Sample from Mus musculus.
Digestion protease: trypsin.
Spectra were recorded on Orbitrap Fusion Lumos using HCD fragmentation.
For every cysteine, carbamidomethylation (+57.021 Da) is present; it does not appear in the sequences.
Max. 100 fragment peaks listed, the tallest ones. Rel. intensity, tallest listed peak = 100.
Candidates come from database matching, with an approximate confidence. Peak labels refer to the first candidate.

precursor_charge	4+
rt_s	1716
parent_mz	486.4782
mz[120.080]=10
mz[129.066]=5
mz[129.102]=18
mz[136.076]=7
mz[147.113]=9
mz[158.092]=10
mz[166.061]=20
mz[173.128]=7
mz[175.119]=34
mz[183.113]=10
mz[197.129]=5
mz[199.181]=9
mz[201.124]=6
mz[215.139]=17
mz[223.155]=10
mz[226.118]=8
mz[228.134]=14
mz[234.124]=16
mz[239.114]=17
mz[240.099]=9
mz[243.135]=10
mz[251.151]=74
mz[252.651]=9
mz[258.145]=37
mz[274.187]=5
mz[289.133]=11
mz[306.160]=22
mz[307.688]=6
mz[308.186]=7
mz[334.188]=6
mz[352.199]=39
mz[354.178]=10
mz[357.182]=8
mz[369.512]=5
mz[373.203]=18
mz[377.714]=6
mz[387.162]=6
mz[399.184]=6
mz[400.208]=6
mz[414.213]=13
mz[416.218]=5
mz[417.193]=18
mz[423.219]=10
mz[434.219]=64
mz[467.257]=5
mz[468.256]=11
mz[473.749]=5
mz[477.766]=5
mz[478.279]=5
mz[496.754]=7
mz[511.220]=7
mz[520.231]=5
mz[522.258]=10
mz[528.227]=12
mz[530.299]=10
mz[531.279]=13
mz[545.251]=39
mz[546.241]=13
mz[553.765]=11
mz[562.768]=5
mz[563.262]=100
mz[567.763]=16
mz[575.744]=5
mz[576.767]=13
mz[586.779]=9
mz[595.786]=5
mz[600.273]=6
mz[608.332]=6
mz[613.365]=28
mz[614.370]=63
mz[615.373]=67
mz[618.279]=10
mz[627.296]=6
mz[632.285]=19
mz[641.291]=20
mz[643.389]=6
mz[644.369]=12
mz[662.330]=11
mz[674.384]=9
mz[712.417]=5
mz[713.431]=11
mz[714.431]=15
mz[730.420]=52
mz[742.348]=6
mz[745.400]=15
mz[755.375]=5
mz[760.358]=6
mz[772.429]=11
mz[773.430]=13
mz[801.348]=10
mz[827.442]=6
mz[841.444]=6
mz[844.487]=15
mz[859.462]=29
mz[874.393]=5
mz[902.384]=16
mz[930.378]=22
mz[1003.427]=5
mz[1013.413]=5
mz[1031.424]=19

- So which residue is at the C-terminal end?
  Residue: arginine (R).

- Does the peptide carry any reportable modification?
  No.

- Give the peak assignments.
  175.119 -> y1 | 306.160 -> y2 | 434.219 -> y3 | 563.262 -> y4 | 662.330 -> y5 | 251.151 -> b2 | 352.199 -> b3 | 423.219 -> b8++ | 496.754 -> b9++ | 576.767 -> b10++ | 641.291 -> b11++ | 158.092 -> y1-NH3 | 289.133 -> y2-NH3 | 417.193 -> y3-NH3 | 545.251 -> y4-H2O | 334.188 -> b3-H2O | 414.213 -> b8-H2O++ | 567.763 -> b10-H2O++ | 632.285 -> b11-H2O++ | 223.155 -> a2 | 120.080 -> immonium F

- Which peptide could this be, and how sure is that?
  #1 IHTPTGTHFCEVEQMR 0.99

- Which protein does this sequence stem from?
  Uricase (Uox, P25688), residues 132 to 147.

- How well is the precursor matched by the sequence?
  Theoretical m/z 486.4779; mass error +0.6 ppm.

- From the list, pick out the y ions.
  y1, y2, y3, y4 and y5.